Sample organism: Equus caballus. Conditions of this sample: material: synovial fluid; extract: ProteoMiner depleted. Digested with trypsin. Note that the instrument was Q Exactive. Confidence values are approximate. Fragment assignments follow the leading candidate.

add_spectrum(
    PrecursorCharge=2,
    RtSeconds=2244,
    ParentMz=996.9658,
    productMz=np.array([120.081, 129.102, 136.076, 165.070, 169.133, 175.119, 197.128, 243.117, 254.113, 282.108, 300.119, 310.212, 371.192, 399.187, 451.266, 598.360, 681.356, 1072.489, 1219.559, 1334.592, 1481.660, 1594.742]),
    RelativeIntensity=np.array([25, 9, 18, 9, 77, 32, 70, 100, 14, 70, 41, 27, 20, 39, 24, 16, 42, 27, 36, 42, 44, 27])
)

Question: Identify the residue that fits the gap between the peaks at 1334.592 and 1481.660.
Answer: The residue matching the gap of 147.068 is phenylalanine (F), residue mass 147.068.

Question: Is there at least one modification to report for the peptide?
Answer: None.

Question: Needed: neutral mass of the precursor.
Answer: By the relation M = (m/z − 1.00728) × 2, M is 1991.917 Da.

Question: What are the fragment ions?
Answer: int. PV-CO (169.13), b3-H2O (282.11), int. PV (197.13), y11 (1481.66), y10 (1334.59), y5 (681.36), b3 (300.12), b4 (399.19), y9 (1219.56), y1 (175.12), int. PVL (310.21), y12 (1594.74), y8 (1072.49), immonium F (120.08), y3 (451.27), a4 (371.19), immonium Y (136.08)

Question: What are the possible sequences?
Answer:
1. DSPVLFDFFEDTELYR	99%